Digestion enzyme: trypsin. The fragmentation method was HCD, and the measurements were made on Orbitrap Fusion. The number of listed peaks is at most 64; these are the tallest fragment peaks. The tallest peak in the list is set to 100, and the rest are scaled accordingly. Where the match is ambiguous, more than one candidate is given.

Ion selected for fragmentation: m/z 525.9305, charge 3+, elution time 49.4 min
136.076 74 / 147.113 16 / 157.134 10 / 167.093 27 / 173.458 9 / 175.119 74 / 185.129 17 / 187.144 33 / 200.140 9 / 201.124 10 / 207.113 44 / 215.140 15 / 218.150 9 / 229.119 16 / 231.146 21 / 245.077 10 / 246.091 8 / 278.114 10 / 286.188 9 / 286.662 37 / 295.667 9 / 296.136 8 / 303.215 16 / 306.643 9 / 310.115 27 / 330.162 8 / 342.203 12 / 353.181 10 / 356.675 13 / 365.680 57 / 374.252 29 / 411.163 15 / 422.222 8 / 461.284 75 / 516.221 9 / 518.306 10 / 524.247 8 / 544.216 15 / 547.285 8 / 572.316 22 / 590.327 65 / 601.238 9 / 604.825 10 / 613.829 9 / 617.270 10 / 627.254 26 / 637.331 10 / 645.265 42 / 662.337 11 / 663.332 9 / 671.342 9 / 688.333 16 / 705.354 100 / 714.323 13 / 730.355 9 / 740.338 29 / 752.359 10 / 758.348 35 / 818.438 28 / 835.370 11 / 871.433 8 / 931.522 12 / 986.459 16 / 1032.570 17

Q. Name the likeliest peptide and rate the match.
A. AYDH[Carbamidomethyl]TLLDESAKR - 90%

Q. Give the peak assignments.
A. {"705.354": "y6", "461.284": "y4", "136.076": "immonium Y", "175.119": "y1", "590.327": "y5", "207.113": "a2", "645.265": "b5", "286.662": "y5-H2O 2+", "758.348": "b6", "187.144": "int TL-CO", "374.252": "y3", "740.338": "b6-H2O", "818.438": "y7", "310.115": "int DH[Carbamidomethyl]", "627.254": "b5-H2O", "572.316": "y5-H2O", "231.146": "y4 2+", "1032.570": "y9", "229.119": "int LD", "303.215": "y2", "986.459": "b8", "688.333": "y6-NH3", "215.140": "int TL", "544.216": "b4", "411.163": "int DH[Carbamidomethyl]T", "931.522": "y8", "342.203": "int LLD", "662.337": "y11-H2O 2+", "201.124": "int LD-CO", "353.181": "y6 2+", "604.825": "y10-H2O 2+", "245.077": "int DE", "617.270": "a5", "286.188": "y2-NH3", "671.342": "y11 2+", "516.221": "a4", "295.667": "y5 2+", "730.355": "a6", "200.140": "int AK", "613.829": "y10 2+", "296.136": "int H[Carbamidomethyl]T", "524.247": "int DH[Carbamidomethyl]TL", "871.433": "b7"}

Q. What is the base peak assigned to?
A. mz=705.354; ion=y6; description=the last 6 residues (DESAKR), charge 1+